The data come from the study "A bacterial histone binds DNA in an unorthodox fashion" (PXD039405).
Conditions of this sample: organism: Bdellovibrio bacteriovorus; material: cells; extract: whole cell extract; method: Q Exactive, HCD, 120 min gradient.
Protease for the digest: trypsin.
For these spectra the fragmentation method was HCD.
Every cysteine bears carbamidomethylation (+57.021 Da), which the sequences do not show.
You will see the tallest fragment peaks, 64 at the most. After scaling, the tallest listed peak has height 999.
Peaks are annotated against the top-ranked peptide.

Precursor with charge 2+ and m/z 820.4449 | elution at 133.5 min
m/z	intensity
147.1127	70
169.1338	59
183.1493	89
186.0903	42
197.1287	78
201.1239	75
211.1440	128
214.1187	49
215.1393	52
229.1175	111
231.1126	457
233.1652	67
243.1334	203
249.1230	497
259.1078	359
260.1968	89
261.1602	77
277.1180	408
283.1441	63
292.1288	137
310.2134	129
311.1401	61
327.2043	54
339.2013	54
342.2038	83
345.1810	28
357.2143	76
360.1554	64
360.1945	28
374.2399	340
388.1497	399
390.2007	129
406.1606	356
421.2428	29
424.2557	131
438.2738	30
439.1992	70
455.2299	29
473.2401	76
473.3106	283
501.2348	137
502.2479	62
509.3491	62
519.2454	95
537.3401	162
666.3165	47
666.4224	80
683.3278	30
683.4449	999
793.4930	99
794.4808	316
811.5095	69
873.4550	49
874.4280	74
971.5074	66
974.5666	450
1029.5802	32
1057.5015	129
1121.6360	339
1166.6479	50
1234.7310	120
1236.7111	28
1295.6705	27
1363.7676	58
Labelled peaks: 147.1127 is y1; 260.1968 is y2; 374.2399 is y3; 473.3106 is y4; 683.4449 is y6; 811.5095 is y7; 974.5666 is y8; 1121.6360 is y9; 1234.7310 is y10; 1363.7676 is y11; 277.1180 is b2; 406.1606 is b3; 519.2454 is b4; 666.3165 is b5; 357.2143 is y3-NH3; 666.4224 is y6-NH3; 794.4808 is y7-NH3; 259.1078 is b2-H2O; 388.1497 is b3-H2O; 501.2348 is b4-H2O; 249.1230 is a2; 183.1493 is int PI-CO; 211.1440 is int PI; 214.1187 is int VN; 215.1393 is int EL-CO; 233.1652 is int LF-CO; 243.1334 is int EL; 261.1602 is int LF; 283.1441 is int FY-CO; 292.1288 is int YQ; 310.2134 is int PIV; 311.1401 is int FY; 327.2043 is int IVN; 339.2013 is int QPI; 390.2007 is int FEL; 424.2557 is int PIVN; 438.2738 is int QPIV; 439.1992 is int FYQ; 537.3401 is int PIVNL
Call: EFELFYQPIVNLK
Certainty: good
Mods: none; Theoretical neutral mass: 1638.8657 Da; Matched intensity: 80%; Cleavages seen: 10 of 12; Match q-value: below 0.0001; Observed mass: 1638.875 Da